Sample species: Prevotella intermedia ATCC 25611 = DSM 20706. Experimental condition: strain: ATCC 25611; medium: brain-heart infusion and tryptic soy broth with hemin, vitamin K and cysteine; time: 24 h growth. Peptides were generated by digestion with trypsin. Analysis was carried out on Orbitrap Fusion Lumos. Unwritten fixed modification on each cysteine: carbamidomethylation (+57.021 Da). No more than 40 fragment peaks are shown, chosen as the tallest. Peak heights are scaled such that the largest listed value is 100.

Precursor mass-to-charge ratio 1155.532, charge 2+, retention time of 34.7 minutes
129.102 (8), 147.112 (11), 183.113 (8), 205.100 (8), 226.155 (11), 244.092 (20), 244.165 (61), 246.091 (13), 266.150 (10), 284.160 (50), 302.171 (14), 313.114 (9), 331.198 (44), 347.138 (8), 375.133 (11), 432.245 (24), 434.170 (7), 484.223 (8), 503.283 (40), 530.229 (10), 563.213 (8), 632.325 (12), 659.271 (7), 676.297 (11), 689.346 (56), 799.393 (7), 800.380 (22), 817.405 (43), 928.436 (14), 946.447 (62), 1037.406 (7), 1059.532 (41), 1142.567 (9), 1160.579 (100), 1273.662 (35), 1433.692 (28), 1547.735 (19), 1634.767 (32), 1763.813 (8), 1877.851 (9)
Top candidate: LSTMNESNCITLEQGEATSPK
Confidence: 99%
Close rivals: none in contention
Bond coverage: 18 of 20
Matched peaks: 147.112 y1, 244.165 y2, 331.198 y3, 432.245 y4, 503.283 y5, 632.325 y6, 689.346 y7, 817.405 y8, 946.447 y9, 1059.532 y10, 1160.579 y11, 1273.662 y12, 1433.692 y13, 1547.735 y14, 1634.767 y15, 1763.813 y16, 1877.851 y17, 302.171 b3, 676.297 b6, 1037.406 b9, 129.102 y1-H2O, 226.155 y2-H2O, 799.393 y8-H2O, 800.380 y8-NH3, 928.436 y9-H2O, 1142.567 y11-H2O, 183.113 b2-H2O, 284.160 b3-H2O, 530.229 b5-NH3, 659.271 b6-NH3, 244.092 int(NE), 246.091 int(MN), 347.138 int(TMN), 375.133 int(MNE), 434.170 int(STMN)